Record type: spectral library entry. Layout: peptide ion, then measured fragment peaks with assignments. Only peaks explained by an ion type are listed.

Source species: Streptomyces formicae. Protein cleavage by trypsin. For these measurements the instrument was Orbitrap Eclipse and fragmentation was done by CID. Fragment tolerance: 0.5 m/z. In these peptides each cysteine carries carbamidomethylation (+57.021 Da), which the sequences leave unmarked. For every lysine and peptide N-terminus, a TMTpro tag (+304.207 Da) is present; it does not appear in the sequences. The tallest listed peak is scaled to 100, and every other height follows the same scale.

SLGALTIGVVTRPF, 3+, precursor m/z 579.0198
263.11|27.9 y2
419.25|11.2 y3
420.22|1.7 y3 13C
471.81|10.7 b7-H2O++
480.84|2.9 b7++
509.34|8.2 b8++
520.30|5.7 y4
558.80|9.9 b9++
562.33|5.6 b3
608.36|8.3 b10++
619.35|5.1 y5
620.35|1.1 y5 13C
658.90|17.7 b11++
718.45|2.5 y6
719.46|1.1 y6 13C
737.00|100.0 b12++
775.44|8.5 y7
776.40|2.0 y7 13C
P(correct): 99%